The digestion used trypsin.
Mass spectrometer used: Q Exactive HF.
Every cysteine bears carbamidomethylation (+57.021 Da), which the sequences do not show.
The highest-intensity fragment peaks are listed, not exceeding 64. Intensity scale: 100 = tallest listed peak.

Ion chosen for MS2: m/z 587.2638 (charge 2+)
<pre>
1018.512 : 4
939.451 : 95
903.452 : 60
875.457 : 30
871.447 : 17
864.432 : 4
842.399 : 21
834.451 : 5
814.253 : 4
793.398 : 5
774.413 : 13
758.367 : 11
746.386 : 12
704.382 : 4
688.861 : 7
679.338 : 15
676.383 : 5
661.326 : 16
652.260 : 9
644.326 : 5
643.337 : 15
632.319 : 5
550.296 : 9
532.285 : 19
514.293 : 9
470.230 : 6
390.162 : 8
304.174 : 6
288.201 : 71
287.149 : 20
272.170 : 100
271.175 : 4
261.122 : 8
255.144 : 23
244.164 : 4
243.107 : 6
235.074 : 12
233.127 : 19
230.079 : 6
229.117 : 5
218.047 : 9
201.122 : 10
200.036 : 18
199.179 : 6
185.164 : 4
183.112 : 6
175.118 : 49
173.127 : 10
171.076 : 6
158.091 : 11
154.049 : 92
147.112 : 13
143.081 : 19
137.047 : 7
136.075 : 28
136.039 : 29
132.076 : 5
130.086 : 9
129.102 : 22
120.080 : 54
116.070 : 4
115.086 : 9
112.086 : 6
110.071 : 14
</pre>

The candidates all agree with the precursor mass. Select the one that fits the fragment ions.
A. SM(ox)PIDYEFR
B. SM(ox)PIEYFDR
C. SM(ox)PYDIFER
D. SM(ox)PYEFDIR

The answer is SM(ox)PYEFDIR, option D. Series b and y, matched ions: 5 for A, 5 for B, 6 for C and 8 for D.

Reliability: 99%
Annotated peaks: 939.45 = y7; 288.20 = y2; 120.08 = immonium F; 175.12 = y1; 136.08 = immonium Y; 842.40 = y6; 532.29 = y4-H2O; 661.33 = y5-H2O; 679.34 = y5; 235.07 = b2; 158.09 = y1-NH3; 652.26 = int PYEFD; 550.30 = y4; 390.16 = int PYE; 112.09 = immonium R-NH3; 470.23 = y7^2; 171.08 = b2-CH4SO; 271.18 = y2-NH3